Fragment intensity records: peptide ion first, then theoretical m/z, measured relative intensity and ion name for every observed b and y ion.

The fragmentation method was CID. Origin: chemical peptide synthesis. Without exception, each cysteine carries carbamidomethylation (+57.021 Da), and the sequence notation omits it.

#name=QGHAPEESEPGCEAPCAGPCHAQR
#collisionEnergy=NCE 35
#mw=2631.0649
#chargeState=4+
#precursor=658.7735
1224.5361 : 1 y11 | 1155.4702 : 1 y21++ | 1153.4989 : 1 y10 | 1119.9517 : 1 y20++
1119.4701 : 1 b11 | 1071.4253 : 1 y19++ | 1062.4487 : 1 b10 | 1061.4066 : 1 b20++
1056.4462 : 1 y9 | 965.3959 : 17 b9 | 942.3827 : 1 y17++ | 932.8649 : 1 b18++
904.3541 : 1 b17++ | 898.8667 : 1 y16++ | 896.4155 : 1 y8 | 836.3533 : 2 b8
835.3427 : 13 y23+++ | 834.3454 : 50 y15++ | 825.3784 : 1 y7 | 816.3356 : 1 y22+++
785.8190 : 4 y14++ | 777.3055 : 1 b22+++ | 770.6492 : 1 y21+++ | 768.3570 : 1 y6
757.3083 : 3 y13++ | 749.3213 : 2 b7 | 746.9702 : 1 y20+++ | 740.2939 : 2 b14++
714.6193 : 1 y19+++ | 704.7753 : 1 b13++ | 677.2930 : 3 y12++ | 671.3042 : 1 y5
640.2540 : 3 b12++ | 628.5909 : 1 y17+++ | 620.2787 : 1 b6 | 612.7717 : 2 y11++
599.5802 : 2 y16+++ | 577.2531 : 4 y10++ | 560.2387 : 1 b11++ | 556.5660 : 100 y15+++
531.7280 : 1 b10++ | 528.7267 : 1 y9++ | 524.2151 : 1 y14+++ | 511.2736 : 1 y4
505.2079 : 1 y13+++ | 491.2361 : 1 b5 | 483.2016 : 17 b9++ | 451.8644 : 1 y12+++
448.7114 : 1 y8++ | 418.6803 : 1 b8++ | 413.1928 : 1 y7++ | 394.1833 : 1 b4
385.1712 : 1 y10+++ | 384.6821 : 1 y6++ | 375.1643 : 1 b7++ | 374.2146 : 1 y3
352.8203 : 1 y9+++ | 323.1462 : 1 b3 | 310.6430 : 1 b6++ | 303.1775 : 1 y2
299.4767 : 1 y8+++ | 275.7977 : 1 y7+++ | 256.1404 : 1 y4++ | 246.1217 : 1 b5++

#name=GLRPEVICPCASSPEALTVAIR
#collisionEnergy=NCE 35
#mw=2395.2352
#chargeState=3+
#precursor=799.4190
1471.7573 : 6 y14 | 1427.6770 : 8 b13 | 1374.7046 : 1 y13 | 1340.6449 : 2 b12
1253.6129 : 4 b11 | 1214.6740 : 8 y12 | 1182.5758 : 4 b10 | 1143.6368 : 19 y11
1113.5721 : 8 y20++ | 1111.5691 : 22 b21++ | 1056.6047 : 29 y10 | 1055.0270 : 16 b20++
1035.5216 : 6 y19++ | 1022.5452 : 5 b9 | 1019.5084 : 15 b19++ | 969.5728 : 95 y9
925.4924 : 44 b8 | 919.4504 : 28 b17++ | 872.9396 : 9 y16++ | 872.5200 : 9 y8
862.9084 : 15 b16++ | 827.3898 : 3 b15++ | 816.3976 : 20 y15++ | 765.4617 : 23 b7
762.8685 : 27 b14++ | 743.4774 : 29 y7 | 736.3823 : 65 y14++ | 714.3421 : 100 b13++
687.8559 : 10 y13++ | 672.4403 : 16 y6 | 670.8261 : 20 b12++ | 652.3777 : 14 b6
627.3101 : 44 b11++ | 607.8406 : 8 y12++ | 591.7916 : 9 b10++ | 572.3220 : 5 y11++
559.3562 : 24 y5 | 553.3093 : 6 b5 | 528.8060 : 4 y10++ | 511.7762 : 2 b9++
485.2900 : 19 y9++ | 463.2498 : 6 b8++ | 458.3085 : 8 y4 | 424.2667 : 2 b4
383.2345 : 5 b7++ | 372.2423 : 9 y7++ | 359.2401 : 10 y3 | 327.2139 : 2 b3
288.2030 : 6 y2 | 280.1818 : 2 y5++ | 277.1583 : 1 b5++ | 229.6579 : 1 y4++

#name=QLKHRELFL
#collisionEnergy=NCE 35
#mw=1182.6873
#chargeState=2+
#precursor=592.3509
1055.6360 : 1 y8 | 942.5519 : 18 y7 | 905.5316 : 6 b7 | 814.4570 : 58 y6
792.4475 : 2 b6 | 677.3981 : 13 y5 | 663.4049 : 3 b5 | 528.3217 : 24 y8++
526.8036 : 100 b8++ | 521.2970 : 16 y4 | 507.3038 : 6 b4 | 471.7796 : 35 y7++
453.2694 : 15 b7++ | 407.7321 : 8 y6++ | 392.2544 : 3 y3 | 370.2449 : 4 b3
339.2027 : 2 y5++ | 332.2061 : 3 b5++ | 279.1703 : 8 y2 | 254.1555 : 3 b4++
242.1499 : 4 b2

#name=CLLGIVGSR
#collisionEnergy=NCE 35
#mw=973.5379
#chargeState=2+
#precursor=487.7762
814.5145 : 1 y8 | 800.4335 : 1 b8 | 713.4014 : 2 b7 | 701.4304 : 100 y7
656.3800 : 16 b6 | 588.3464 : 96 y6 | 557.3116 : 25 b5 | 531.3250 : 13 y5
444.2275 : 11 b4 | 418.2408 : 55 y4 | 407.7609 : 1 y8++ | 387.2061 : 56 b3
351.2189 : 2 y7++ | 319.1725 : 28 y3 | 274.1220 : 43 b2 | 266.1661 : 1 y5++
262.1510 : 4 y2 | 209.6241 : 1 y4++ | 175.1190 : 2 y1

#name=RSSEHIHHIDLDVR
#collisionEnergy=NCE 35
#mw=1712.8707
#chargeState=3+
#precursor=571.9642
1097.5599 : 1 b9 | 1004.5272 : 1 y8 | 984.4758 : 1 b8 | 867.4683 : 4 y7
847.4169 : 5 b7 | 770.3868 : 2 b13++ | 730.4094 : 4 y6 | 720.8525 : 100 b12++
710.3580 : 6 b6 | 692.3600 : 1 y11++ | 663.3391 : 2 b11++ | 627.8387 : 2 y10++
617.3253 : 3 y5 | 606.7971 : 8 b10++ | 597.2739 : 2 b5 | 559.3093 : 2 y9++
549.2836 : 8 b9++ | 502.7672 : 5 y8++ | 492.7415 : 5 b8++ | 460.2150 : 2 b4
434.2378 : 4 y7++ | 424.2121 : 3 b7++ | 389.2143 : 1 y3 | 355.6826 : 1 b6++
331.1725 : 1 b3 | 309.1663 : 1 y5++ | 299.1406 : 1 b5++ | 274.1874 : 38 y2
244.1404 : 1 b2 | 195.1108 : 1 y3++ | 175.1190 : 2 y1 | 166.0899 : 1 b3++

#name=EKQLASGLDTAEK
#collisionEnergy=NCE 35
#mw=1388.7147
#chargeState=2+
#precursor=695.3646
1260.6794 : 1 y12 | 1243.6165 : 9 b12 | 1132.5845 : 40 y11 | 1114.5739 : 8 b11
1043.5367 : 1 b10 | 1004.5259 : 56 y10 | 942.4891 : 22 b9 | 891.4418 : 85 y9
827.4622 : 5 b8 | 820.4047 : 100 y8 | 733.3727 : 45 y7 | 714.3781 : 1 b7
676.3512 : 8 y6 | 657.3566 : 8 b6 | 630.8433 : 22 y12++ | 622.3119 : 7 b12++
570.3246 : 13 b5 | 566.7958 : 2 y11++ | 563.2672 : 15 y5 | 557.7906 : 12 b11++
522.2720 : 1 b10++ | 502.7666 : 1 y10++ | 499.2875 : 12 b4 | 448.2402 : 36 y4
446.2245 : 1 y9++ | 414.2347 : 1 b8++ | 410.7060 : 1 y8++ | 386.2034 : 18 b3
367.1900 : 1 y7++ | 347.1925 : 4 y3 | 329.1819 : 4 b6++ | 276.1554 : 4 y2
258.1448 : 12 b2

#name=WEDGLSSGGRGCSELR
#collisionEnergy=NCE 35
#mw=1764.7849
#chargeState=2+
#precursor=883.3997
1591.6805 : 6 b15 | 1579.7129 : 1 y15 | 1478.5964 : 20 b14 | 1450.6703 : 1 y14
1349.5538 : 1 b13 | 1278.6219 : 1 y12 | 1262.5219 : 2 b12 | 1165.5378 : 1 y11
1102.4912 : 1 b11 | 1078.5059 : 1 y10 | 1045.4697 : 4 b10 | 991.4738 : 1 y9
877.4308 : 1 y7 | 832.3472 : 3 b8 | 796.3439 : 3 b15++ | 790.3601 : 21 y15++
775.3257 : 1 b7 | 739.8019 : 1 b14++ | 725.8388 : 27 y14++ | 721.3298 : 9 y6
688.2937 : 1 b6 | 675.2806 : 1 b13++ | 668.3253 : 100 y13++ | 664.3083 : 1 y5
639.8146 : 1 y12++ | 631.7646 : 2 b12++ | 601.2617 : 1 b5 | 583.2726 : 2 y11++
539.7565 : 2 y10++ | 523.2385 : 1 b10++ | 504.2776 : 2 y4 | 496.2405 : 2 y9++
488.1776 : 1 b4 | 431.1561 : 1 b3 | 417.2456 : 1 y3 | 316.1292 : 1 b2
288.2030 : 10 y2

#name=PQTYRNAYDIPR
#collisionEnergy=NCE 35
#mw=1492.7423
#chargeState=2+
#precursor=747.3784
1396.6968 : 1 y11 | 1319.6378 : 2 b11 | 1268.6382 : 1 y10 | 1222.5851 : 9 b10
1167.5906 : 1 y9 | 1109.5011 : 100 b9 | 1004.5272 : 1 y8 | 994.4741 : 3 b8
848.4261 : 4 y7 | 831.4108 : 2 b7 | 760.3737 : 2 b6 | 734.3832 : 2 y6
698.8521 : 2 y11++ | 663.3461 : 2 y5 | 646.3307 : 3 b5 | 634.8228 : 1 y10++
584.2989 : 1 y9++ | 555.2542 : 4 b9++ | 500.2827 : 2 y4 | 490.2296 : 1 b4
416.2090 : 1 b7++ | 385.2558 : 52 y3 | 327.1663 : 1 b3 | 272.1717 : 4 y2
226.1186 : 1 b2

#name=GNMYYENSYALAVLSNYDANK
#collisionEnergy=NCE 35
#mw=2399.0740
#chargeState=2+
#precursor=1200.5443
1934.9131 : 1 y17 | 1771.8497 : 6 y16 | 1676.7625 : 4 b15 | 1642.8071 : 10 y15
1589.7305 : 14 b14 | 1528.7642 : 11 y14 | 1476.6464 : 28 b13 | 1441.7322 : 14 y13
1377.5780 : 14 b12 | 1306.5409 : 11 b11 | 1278.6688 : 44 y12 | 1207.6317 : 14 y11
1172.0336 : 3 y20++ | 1122.4197 : 8 b9 | 1094.5476 : 63 y10 | 1023.5106 : 56 y9
959.3564 : 2 b8 | 924.4421 : 100 y8 | 886.4285 : 2 y16++ | 872.3243 : 5 b7
811.3581 : 69 y7 | 764.8857 : 1 y14++ | 758.2814 : 3 b6 | 724.3260 : 20 y6
721.3698 : 1 y13++ | 629.2388 : 3 b5 | 610.2831 : 4 y5 | 604.3195 : 1 y11++
547.7775 : 1 y10++ | 466.1755 : 2 b4 | 447.2198 : 8 y4

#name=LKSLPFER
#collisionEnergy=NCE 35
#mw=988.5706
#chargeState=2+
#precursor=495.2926
876.4938 : 1 y7 | 815.4662 : 2 b7 | 748.3988 : 100 y6 | 686.4236 : 1 b6
661.3668 : 12 y5 | 548.2827 : 30 y4 | 539.3552 : 1 b5 | 451.2299 : 1 y3
442.3024 : 8 b4 | 438.7505 : 10 y7++ | 408.2367 : 1 b7++ | 374.7030 : 1 y6++
331.1870 : 1 y5++ | 329.2183 : 4 b3 | 304.1616 : 1 y2 | 274.6450 : 1 y4++
270.1812 : 1 b5++ | 242.1863 : 19 b2 | 175.1190 : 2 y1

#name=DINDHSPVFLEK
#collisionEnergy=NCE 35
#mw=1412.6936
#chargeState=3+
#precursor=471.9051
1025.4686 : 1 b9 | 956.5200 : 1 y8 | 878.4003 : 5 b8 | 819.4611 : 3 y7
779.3318 : 1 b7 | 732.4291 : 11 y6 | 682.2791 : 5 b6 | 649.8406 : 4 y11++
635.3763 : 9 y5 | 634.3013 : 4 b11++ | 569.7800 : 4 b10++ | 536.3079 : 100 y4
536.2771 : 100 y9++ | 478.7636 : 14 y8++ | 458.1881 : 3 b4 | 410.2342 : 6 y7++
390.1696 : 8 b7++ | 389.2395 : 13 y3 | 366.7182 : 12 y6++ | 343.1612 : 5 b3
341.6432 : 4 b6++ | 318.1918 : 1 y5++ | 298.1272 : 2 b5++ | 276.1554 : 3 y2
268.6576 : 12 y4++ | 229.1183 : 61 b2 | 195.1234 : 1 y3++ | 147.1128 : 1 y1
138.5813 : 1 y2++

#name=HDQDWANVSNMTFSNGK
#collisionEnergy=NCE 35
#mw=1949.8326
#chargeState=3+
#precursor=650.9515
1399.5696 : 1 b12 | 1298.5219 : 1 b11 | 1198.5521 : 3 y11 | 1167.4813 : 7 b10
1084.5092 : 8 y10 | 1053.4385 : 8 b9 | 985.4407 : 64 y9 | 966.4064 : 30 b8
907.3941 : 1 y16++ | 902.8708 : 6 b16++ | 898.4088 : 40 y8 | 867.3380 : 67 b7
817.3386 : 35 b14++ | 784.3658 : 29 y7 | 773.8226 : 26 b13++ | 753.2951 : 28 b6
700.2884 : 46 b12++ | 682.2579 : 21 b5 | 653.3253 : 2 y6 | 635.2982 : 19 y12++
599.7797 : 23 y11++ | 584.2443 : 16 b10++ | 552.2776 : 51 y5 | 542.7582 : 26 y10++
527.2228 : 58 b9++ | 496.1786 : 10 b4 | 493.2240 : 24 y9++ | 483.7068 : 100 b8++
449.7080 : 9 y8++ | 434.1726 : 30 b7++ | 405.2092 : 40 y4 | 392.6866 : 4 y7++
381.1517 : 1 b3 | 377.1512 : 16 b6++ | 341.6326 : 4 b5++ | 327.1663 : 2 y6++
318.1772 : 18 y3 | 253.0931 : 2 b2 | 204.1343 : 4 y2 | 203.1082 : 1 y4++
191.0795 : 1 b3++

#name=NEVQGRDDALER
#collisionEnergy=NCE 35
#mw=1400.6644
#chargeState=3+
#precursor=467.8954
985.4333 : 1 b9 | 799.3693 : 1 b7 | 718.3366 : 2 y6 | 684.3423 : 1 b6
644.3180 : 9 y11++ | 614.2836 : 2 b11++ | 603.3097 : 2 y5 | 579.7968 : 100 y10++
549.7623 : 1 b10++ | 530.2625 : 70 y9++ | 528.2413 : 1 b5 | 493.2203 : 2 b9++
488.2827 : 5 y4 | 471.2198 : 1 b4 | 466.2332 : 1 y8++ | 437.7225 : 2 y7++
417.2456 : 5 y3 | 400.1883 : 2 b7++ | 343.1612 : 15 b3 | 342.6748 : 1 b6++
304.1616 : 2 y2 | 302.1585 : 1 y5++ | 244.0928 : 23 b2 | 209.1264 : 1 y3++
175.1190 : 3 y1